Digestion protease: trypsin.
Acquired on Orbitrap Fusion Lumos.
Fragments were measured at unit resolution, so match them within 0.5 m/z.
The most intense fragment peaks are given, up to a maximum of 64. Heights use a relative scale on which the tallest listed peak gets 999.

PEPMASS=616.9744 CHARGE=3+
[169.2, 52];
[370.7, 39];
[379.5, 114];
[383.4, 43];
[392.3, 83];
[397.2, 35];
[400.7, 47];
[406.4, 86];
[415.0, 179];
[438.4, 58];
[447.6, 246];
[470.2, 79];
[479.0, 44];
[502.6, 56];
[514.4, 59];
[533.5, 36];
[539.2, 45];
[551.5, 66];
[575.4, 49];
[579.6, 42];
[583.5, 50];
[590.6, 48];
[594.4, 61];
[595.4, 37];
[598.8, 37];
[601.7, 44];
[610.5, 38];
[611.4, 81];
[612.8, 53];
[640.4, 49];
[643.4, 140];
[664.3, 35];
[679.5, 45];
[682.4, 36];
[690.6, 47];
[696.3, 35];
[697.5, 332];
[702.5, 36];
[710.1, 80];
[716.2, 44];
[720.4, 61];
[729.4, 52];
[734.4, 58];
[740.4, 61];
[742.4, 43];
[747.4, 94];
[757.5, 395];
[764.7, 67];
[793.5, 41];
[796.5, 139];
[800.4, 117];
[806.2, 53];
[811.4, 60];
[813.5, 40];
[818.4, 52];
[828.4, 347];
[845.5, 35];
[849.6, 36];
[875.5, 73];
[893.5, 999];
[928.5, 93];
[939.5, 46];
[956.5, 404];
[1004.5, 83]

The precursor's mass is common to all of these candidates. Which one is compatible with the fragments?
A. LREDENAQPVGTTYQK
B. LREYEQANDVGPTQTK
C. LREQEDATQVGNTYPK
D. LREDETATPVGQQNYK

A, which is LREDENAQPVGTTYQK.

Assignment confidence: very strong
Peak labels: b6++ = 379.5; b7++ = 415.0; y8++ = 447.6; b4 = 514.4; precursor-H2O+++ = 611.4; y5 = 640.4; b5 = 643.4; y6-H2O = 679.5; y6 = 697.5; b6-NH3 = 740.4; b6 = 757.5; y7 = 796.5; a7 = 800.4; b7-NH3 = 811.4; b7 = 828.4; y8-H2O = 875.5; y8 = 893.5; a8 = 928.5; b8 = 956.5; y9-NH3 = 1004.5